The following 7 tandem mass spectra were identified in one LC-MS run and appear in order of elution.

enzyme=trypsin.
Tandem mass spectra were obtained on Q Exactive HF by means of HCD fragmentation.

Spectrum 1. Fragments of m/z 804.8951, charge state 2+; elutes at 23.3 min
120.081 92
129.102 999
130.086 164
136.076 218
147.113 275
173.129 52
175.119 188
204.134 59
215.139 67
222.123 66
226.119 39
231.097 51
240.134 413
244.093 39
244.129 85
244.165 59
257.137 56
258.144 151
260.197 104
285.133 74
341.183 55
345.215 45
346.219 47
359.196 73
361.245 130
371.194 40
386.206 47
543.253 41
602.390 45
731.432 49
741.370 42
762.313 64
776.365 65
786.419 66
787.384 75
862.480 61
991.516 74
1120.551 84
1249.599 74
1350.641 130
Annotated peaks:
y1 +K	147.113
y2 +L	260.197
y3 +T	361.245
y5 +QI	602.390
y6 +E	731.432
y7 +M	862.480
y8 +E	991.516
y9 +E	1120.551
y10 +E	1249.599
y11 +T	1350.641
b2 +EK	258.144
b3 +T	359.196
y1-H2O	129.102
y1-NH3	130.086
b2-H2O	240.134
b3-H2O	341.183
IT internal	215.139
TE internal	231.097
EQI internal	371.194
Ranked matches:
- EKTEEEMEQITLK isolated at M+1 | 0.99
Monoisotopic mass: 1606.7760 Da
Matched intensity: 67%

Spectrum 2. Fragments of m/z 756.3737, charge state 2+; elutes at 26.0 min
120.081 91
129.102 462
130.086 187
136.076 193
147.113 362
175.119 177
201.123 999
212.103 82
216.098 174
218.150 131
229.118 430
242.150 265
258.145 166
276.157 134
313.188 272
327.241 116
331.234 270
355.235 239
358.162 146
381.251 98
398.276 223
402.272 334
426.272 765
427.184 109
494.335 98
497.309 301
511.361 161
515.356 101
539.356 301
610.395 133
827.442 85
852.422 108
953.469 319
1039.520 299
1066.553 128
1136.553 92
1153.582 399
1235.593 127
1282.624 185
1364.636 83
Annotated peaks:
y1 +K	147.113
y2 +E	276.157
y6	852.422
y7 +T	953.469
y8 +L	1066.553
y9 +S	1153.582
y10 +E	1282.624
b2 +DL	229.118
b3 +E	358.162
b10	1235.593
b11 +E	1364.636
y1-H2O	129.102
y1-NH3	130.086
y2-H2O	258.145
y9-NH3	1136.553
b4-H2O	427.184
a2	201.123
immonium Y	136.076
Ranked matches:
- DLESLTQRYEEK isolated at M+1 | 0.99
Monoisotopic mass: 1509.7311 Da
Matched intensity: 50%

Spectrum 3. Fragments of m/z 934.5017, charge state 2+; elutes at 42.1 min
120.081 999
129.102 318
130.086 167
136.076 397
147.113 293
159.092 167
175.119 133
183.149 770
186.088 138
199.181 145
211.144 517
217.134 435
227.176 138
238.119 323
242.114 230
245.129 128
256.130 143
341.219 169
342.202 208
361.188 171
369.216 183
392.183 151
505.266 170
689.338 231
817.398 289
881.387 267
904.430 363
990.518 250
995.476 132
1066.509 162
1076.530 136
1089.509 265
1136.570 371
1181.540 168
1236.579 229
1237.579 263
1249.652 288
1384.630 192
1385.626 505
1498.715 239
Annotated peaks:
y1 +R	175.119
y10	1136.570
y11 +L	1249.652
b2 +LL	227.176
b3 +D	342.202
b4 +Y	505.266
a2	199.181
immonium Y	136.076
Ranked matches:
- LLDYILGQEIGTVYNR isolated at M+1 | 0.90
Monoisotopic mass: 1865.9887 Da
Matched intensity: 17%

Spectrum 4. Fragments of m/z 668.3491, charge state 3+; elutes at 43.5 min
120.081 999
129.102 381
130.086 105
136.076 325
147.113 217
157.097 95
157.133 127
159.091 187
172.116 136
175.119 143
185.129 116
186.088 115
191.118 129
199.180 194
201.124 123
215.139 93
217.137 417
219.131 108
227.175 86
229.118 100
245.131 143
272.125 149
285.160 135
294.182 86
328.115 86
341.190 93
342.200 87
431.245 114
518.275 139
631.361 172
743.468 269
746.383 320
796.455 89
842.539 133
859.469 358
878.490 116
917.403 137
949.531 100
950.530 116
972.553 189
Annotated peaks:
y1 +K	147.113
y2 +F	294.182
y3 +H	431.245
y4 +S	518.275
y5 +L	631.361
y6 +D	746.383
y7 +I	859.469
y8 +I	972.553
b2 +VG	157.097
b3 +Q	285.160
b9	917.403
y1-NH3	130.086
a2	129.102
AL-CO internal	157.133
AL internal	185.129
GQ internal	186.088
II-CO internal	199.180
LS internal	201.124
II internal	227.175
DI internal	229.118
DII internal	342.200
immonium F	120.081
Ranked matches:
- VGQALM[+15.9949]DADIIIDLSHFK isolated at M+1 | 0.99
Monoisotopic mass: 2001.0241 Da
Matched intensity: 61%

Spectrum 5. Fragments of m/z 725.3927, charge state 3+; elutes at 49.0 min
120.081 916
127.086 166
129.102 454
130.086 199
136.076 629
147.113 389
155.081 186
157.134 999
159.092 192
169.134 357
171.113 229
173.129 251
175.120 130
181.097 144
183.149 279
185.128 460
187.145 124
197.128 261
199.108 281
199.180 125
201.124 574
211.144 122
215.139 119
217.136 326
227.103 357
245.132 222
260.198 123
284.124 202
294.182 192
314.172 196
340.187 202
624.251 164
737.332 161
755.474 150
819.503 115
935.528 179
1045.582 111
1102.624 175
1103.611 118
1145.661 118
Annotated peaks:
y1 +K	147.113
y2 +F	294.182
y7	819.503
y9 +PE	1045.582
y10 +G	1102.624
b2 +AI	185.128
b3 +E	314.172
y1-H2O	129.102
y1-NH3	130.086
a2	157.134
GPE internal	284.124
PEI internal	340.187
immonium F	120.081
Ranked matches:
- AIEMGAQAVTVGPEIILDAFK isolated at M+1 | 0.90
Monoisotopic mass: 2172.1500 Da
Matched intensity: 43%

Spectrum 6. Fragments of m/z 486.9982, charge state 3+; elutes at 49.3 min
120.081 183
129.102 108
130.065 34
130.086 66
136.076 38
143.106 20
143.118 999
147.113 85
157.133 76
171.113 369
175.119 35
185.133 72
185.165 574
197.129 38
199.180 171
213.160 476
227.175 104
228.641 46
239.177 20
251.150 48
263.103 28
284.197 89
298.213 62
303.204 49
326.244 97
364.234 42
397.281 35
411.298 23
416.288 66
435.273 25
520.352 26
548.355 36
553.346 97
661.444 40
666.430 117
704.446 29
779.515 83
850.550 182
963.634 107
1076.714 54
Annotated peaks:
y1 +K	147.113
y3 +GV	303.204
y4 +L	416.288
y5 +H	553.346
y6 +L	666.430
y7 +L	779.515
y8 +A	850.550
y9 +L	963.634
y10 +L	1076.714
b2 +AV	171.113
b3 +I	284.197
y1-H2O	129.102
y1-NH3	130.086
a2	143.118
VI-CO internal	185.165
LL-CO internal	199.180
VI internal	213.160
LL internal	227.175
LH internal	251.150
LLA internal	298.213
IVL internal	326.244
LLH internal	364.234
VLLA internal	397.281
LLAL internal	411.298
ALLH internal	435.273
Ranked matches:
- AVIVLLALLHLGVK | 0.99
Monoisotopic mass: 1457.9698 Da
Mass error: +2.1 ppm
Matched intensity: 85%

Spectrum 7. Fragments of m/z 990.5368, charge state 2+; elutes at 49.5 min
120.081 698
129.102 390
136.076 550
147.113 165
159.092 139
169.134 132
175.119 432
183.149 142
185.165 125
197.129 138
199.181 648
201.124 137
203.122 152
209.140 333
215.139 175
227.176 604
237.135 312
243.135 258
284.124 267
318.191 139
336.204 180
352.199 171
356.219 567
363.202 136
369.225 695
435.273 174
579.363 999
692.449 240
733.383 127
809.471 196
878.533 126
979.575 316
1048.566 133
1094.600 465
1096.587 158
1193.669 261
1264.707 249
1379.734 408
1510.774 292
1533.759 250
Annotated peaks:
y1 +R	175.119
y3 +PP	369.225
y5 +PL	579.363
y6 +I	692.449
y7 +W	878.533
y8 +T	979.575
y9 +D	1094.600
y10 +V	1193.669
y11 +A	1264.707
y12 +D	1379.734
y13 +M	1510.774
b2 +II	227.176
b3 +E	356.219
y3-NH3	352.199
a2	199.181
IE-CO internal	215.139
IE internal	243.135
immonium W	159.092
Ranked matches:
- IIELMDAVDTWIPLPPR isolated at M+1 | 0.99
Monoisotopic mass: 1978.0598 Da
Matched intensity: 58%